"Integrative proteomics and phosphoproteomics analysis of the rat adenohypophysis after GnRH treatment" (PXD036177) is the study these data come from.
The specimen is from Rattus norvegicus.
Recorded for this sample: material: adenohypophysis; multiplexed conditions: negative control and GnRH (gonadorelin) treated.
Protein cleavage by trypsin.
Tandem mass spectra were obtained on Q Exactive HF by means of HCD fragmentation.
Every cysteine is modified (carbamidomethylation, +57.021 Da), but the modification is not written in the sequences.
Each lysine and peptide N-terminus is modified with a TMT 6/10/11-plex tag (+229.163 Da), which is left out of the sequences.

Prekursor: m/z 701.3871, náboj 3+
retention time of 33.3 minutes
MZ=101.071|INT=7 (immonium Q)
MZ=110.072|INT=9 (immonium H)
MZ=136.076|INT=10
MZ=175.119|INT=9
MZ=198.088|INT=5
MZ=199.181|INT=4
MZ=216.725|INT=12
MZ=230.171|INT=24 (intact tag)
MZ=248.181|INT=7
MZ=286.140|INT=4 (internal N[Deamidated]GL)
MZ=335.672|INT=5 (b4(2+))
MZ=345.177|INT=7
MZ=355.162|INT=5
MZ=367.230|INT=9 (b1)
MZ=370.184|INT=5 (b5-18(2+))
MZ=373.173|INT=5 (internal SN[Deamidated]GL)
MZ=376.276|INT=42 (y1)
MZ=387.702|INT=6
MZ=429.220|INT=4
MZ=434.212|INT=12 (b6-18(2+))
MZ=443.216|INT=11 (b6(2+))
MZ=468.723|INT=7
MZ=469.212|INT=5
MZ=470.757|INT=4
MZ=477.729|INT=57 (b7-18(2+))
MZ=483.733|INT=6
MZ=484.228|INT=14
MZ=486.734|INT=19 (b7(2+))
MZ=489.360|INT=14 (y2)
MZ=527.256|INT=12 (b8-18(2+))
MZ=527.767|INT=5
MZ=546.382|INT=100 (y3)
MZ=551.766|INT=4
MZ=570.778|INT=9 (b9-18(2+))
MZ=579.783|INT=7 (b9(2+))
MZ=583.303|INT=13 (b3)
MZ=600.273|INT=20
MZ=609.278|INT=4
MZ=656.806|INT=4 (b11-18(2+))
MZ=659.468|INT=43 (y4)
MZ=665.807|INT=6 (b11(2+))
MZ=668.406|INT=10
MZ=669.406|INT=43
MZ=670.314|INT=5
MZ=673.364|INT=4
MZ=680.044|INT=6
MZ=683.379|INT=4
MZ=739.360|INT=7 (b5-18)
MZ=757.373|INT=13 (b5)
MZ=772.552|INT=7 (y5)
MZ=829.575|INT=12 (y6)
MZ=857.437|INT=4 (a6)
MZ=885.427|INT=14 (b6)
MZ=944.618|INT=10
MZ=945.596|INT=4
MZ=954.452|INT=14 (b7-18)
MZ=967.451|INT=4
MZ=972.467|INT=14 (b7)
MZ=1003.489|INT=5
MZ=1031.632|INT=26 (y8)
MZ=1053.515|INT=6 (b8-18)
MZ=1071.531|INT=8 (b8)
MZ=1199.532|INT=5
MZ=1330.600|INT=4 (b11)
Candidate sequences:
1. HTDSSQSVSN[Deamidated]GLIGIK (98%)
Elemental formula: C84[13C]8H154N22[15N]2O31
Precursor error: -1.2 ppm
Neutral mass: 2101.139 Da
Order not fixed by the main ion series: T2-D3